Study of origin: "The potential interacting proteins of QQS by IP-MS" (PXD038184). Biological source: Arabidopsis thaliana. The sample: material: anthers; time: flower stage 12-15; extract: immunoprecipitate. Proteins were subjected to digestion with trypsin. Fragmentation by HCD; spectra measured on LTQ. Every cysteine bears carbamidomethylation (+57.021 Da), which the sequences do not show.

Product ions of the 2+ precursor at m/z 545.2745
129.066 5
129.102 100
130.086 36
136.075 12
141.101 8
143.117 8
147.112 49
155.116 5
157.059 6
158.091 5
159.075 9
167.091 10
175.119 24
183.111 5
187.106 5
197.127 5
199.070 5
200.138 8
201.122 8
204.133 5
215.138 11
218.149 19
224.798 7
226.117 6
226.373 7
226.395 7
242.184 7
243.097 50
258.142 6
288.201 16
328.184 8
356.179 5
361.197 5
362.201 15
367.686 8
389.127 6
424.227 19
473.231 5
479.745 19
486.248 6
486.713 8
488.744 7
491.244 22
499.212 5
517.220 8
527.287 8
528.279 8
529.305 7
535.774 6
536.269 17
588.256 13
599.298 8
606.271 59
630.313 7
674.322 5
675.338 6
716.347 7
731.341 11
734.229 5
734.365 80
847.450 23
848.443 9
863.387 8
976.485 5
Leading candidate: [+42.0106]-AEIKDEGSAK
Match confidence: almost certain
Also possible: none close
Modifications: acetylation on the N-terminus | Calculated monoisotopic mass: 1088.5350 Da | Precursor mass error: -0.5 ppm | Share of listed intensity explained: 69% | Bonds covered: 8 of 9 | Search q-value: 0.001 | Protein: Soluble inorganic pyrophosphatase 2 (PPA2, P21216) | Protein positions: 2-11 | Taxon: Arabidopsis thaliana | Precursor neutral mass: 1088.534 Da
Peak identities: 129.102 y1-H2O | 130.086 y1-NH3 | 147.112 y1 | 159.075 internal SA | 200.138 y2-H2O | 201.122 y2-NH3 | 218.149 y2 | 242.184 internal IK | 243.097 b2 | 328.184 a3 | 356.179 b3 | 362.201 y4 | 367.686 y7 2+ | 389.127 internal DEGS | 424.227 y8 2+ | 473.231 y5-H2O | 479.745 y9-H2O 2+ | 488.744 y9 2+ | 491.244 y5 | 536.269 p-H2O 2+ | 588.256 y6-H2O | 599.298 b5 | 606.271 y6 | 716.347 y7-H2O | 734.365 y7 | 847.450 y8 | 976.485 y9